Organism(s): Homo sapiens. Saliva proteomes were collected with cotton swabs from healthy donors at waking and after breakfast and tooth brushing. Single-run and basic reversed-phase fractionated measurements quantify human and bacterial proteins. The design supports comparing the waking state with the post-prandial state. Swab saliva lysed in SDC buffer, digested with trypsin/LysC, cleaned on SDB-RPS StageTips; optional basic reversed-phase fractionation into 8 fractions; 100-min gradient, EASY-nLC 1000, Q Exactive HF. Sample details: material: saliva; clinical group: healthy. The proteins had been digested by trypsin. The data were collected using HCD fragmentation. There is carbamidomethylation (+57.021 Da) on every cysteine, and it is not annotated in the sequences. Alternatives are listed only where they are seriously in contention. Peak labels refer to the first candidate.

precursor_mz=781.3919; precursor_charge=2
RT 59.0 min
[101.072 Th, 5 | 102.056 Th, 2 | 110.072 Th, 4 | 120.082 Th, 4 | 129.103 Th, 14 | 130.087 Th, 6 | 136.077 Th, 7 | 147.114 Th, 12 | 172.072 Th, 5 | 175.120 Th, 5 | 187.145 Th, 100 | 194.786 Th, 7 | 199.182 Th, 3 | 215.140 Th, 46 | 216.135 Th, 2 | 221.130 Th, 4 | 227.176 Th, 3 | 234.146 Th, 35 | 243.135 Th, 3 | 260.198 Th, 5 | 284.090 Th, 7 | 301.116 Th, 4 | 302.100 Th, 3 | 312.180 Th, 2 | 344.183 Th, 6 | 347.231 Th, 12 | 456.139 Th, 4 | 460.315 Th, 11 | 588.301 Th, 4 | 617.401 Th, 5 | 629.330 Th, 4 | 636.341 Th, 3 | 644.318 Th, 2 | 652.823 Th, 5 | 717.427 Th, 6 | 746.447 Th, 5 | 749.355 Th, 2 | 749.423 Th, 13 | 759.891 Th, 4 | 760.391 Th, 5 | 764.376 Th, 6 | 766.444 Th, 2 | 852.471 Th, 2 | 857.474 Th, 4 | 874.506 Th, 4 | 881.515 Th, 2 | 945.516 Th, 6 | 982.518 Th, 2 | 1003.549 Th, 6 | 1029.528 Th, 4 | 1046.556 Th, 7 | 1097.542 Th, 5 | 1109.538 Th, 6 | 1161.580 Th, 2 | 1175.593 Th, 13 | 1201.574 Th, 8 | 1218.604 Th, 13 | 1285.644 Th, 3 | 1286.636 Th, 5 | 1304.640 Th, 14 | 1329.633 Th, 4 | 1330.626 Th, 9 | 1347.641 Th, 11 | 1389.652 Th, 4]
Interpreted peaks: y1 +K = 147.114, y2 +S = 234.146, y3 +I = 347.231, y4 +L = 460.315, y5 +R[Deamidated] = 617.401, y6 +E = 746.447, y7 +Q = 874.506, y9 +GD = 1046.556, y10 +D = 1161.580, y11 +G = 1218.604, y12 +E = 1347.641, b2 +TL = 215.140, b3 +E = 344.183, y1-18 = 129.103, y1-17 = 130.087, y2-18 = 216.135, y7-17 = 857.474, y9-17 = 1029.528, y11-17 = 1201.574, y12-18 = 1329.633, y12-17 = 1330.626, a2 = 187.145, internal LI-28 = 199.182, internal LI = 227.176, internal LE = 243.135, internal EGD-18 = 284.090, internal GDQ = 301.116, internal EGD = 302.100, imm(Q) = 101.072, imm(E) = 102.056
Leading candidate: TLEGDGDQER[Deamidated]LISK, confident
Modified residues: citrullination on R10
Elemental formula: C64H108N18O27
Calculated mass: 1560.7631 Da
Precursor error: +3.9 ppm
Intensity explained: 67%
Bonds covered: 11 of 13
Protein match: Protein AHNAK2 (AHNAK2, Q8IVF2)
Species: Homo sapiens
Observed mass: 1560.769 Da
Order not shown by the fragments: T1-L2, G6-D7